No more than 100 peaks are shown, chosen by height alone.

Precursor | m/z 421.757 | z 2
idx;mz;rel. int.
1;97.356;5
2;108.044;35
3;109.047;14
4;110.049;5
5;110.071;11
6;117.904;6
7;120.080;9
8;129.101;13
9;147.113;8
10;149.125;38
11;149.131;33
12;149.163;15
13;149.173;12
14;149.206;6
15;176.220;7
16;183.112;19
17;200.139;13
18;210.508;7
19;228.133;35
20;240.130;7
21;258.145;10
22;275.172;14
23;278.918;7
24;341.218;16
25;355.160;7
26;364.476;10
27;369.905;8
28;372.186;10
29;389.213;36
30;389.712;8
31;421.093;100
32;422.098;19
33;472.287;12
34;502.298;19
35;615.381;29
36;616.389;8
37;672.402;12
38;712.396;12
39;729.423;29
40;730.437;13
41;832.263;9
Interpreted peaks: 147.113 is y1 +K, 275.172 is y2 +Q, 389.213 is y3 +N, 502.298 is y4 +I, 615.381 is y5 +L, 729.423 is y6 +N, 228.133 is b2 +IN, 341.218 is b3 +L, 129.101 is y1-H2O, 258.145 is y2-NH3, 372.186 is y3-NH3, 712.396 is y6-NH3, 200.139 is a2, 616.389 is y5 13C
Suggested sequence: INLINQK
P(correct): 99%
Mods: none
Elemental formula: C37H67N11O11
Calculated monoisotopic mass: 841.5022 Da
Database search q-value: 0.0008
Protein match: Phosphatidylinositol-3-phosphatase SAC1 (SACM1L, Q9NTJ5)
Residues: 305-311
Precursor neutral mass: 841.499 Da

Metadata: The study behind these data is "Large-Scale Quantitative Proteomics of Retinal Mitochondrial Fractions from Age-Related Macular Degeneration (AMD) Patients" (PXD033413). The sample was obtained from Homo sapiens. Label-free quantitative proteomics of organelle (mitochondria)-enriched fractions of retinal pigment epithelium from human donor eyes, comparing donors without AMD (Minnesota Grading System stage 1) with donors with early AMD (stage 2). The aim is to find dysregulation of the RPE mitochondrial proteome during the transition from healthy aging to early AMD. Sample conditions: material: retinal pigment epithelium, organelle-enriched fraction; clinical group: early AMD (Minnesota Grading System stage 2). The proteins were cleaved with trypsin. Instrument | Orbitrap Fusion Lumos.